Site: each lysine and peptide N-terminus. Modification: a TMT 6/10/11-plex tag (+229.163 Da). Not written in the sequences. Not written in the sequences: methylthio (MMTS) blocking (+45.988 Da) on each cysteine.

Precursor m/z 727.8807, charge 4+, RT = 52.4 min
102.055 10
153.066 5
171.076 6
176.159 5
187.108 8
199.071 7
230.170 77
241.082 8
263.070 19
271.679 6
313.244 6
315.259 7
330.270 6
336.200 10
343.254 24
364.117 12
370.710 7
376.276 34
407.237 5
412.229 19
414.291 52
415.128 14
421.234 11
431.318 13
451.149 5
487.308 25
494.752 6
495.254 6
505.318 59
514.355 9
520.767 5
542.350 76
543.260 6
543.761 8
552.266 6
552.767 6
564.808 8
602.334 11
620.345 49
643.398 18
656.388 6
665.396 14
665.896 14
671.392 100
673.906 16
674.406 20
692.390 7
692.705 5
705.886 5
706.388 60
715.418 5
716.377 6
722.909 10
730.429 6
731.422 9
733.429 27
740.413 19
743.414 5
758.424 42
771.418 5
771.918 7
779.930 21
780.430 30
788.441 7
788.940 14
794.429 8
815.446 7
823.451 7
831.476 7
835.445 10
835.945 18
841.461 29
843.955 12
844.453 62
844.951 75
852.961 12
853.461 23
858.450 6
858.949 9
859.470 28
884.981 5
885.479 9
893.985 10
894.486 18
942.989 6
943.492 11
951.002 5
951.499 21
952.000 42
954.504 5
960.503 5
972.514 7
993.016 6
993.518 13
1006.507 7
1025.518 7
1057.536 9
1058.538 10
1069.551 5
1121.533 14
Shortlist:
1) LAQESTMDVENDKQQLDEK - very likely
Monoisotopic mass: 2907.5104 Da; Error: -5.7 ppm; Matched intensity: 57%; Cleavages seen: 14 of 18; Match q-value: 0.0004; Organism: Mus musculus
Assigned peaks:
m/z 102.055: immonium E
m/z 230.170: intact tag
m/z 315.259: a1
m/z 343.254: b1
m/z 376.276: y1
m/z 414.291: b2
m/z 487.308: y2-H2O
m/z 505.318: y2
m/z 514.355: a3
m/z 542.350: b3
m/z 602.334: y3-H2O
m/z 620.345: y3
m/z 643.398: a4
m/z 665.396: y7-NH3 2+
m/z 665.896: y7-NH3 2+ iso1
m/z 671.392: b4
m/z 673.906: y7 2+
m/z 674.406: y7 2+ iso1
m/z 715.418: y4-H2O
m/z 716.377: internal-ENDK
m/z 722.909: y8-NH3 2+
m/z 730.429: a5
m/z 731.422: y8 2+
m/z 733.429: y4
m/z 740.413: b5-H2O
m/z 758.424: b5
m/z 779.930: y9-NH3 2+
m/z 780.430: y9-NH3 2+ iso1
m/z 788.441: y9 2+
m/z 831.476: a6
m/z 841.461: b6-H2O
m/z 843.955: y10-H2O 2+
m/z 852.961: y10 2+
m/z 853.461: y10 2+ iso1
m/z 859.470: b6
m/z 893.985: y11-NH3 2+
m/z 894.486: y11-NH3 2+ iso1
m/z 951.002: y12-H2O 2+

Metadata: Sample species: Mus musculus. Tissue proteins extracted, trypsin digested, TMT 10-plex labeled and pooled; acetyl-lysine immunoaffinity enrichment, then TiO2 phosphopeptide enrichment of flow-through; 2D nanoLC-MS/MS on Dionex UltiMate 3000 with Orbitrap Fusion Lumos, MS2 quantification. Enzyme used for proteolysis: trypsin. Which instrument? Orbitrap Fusion Lumos.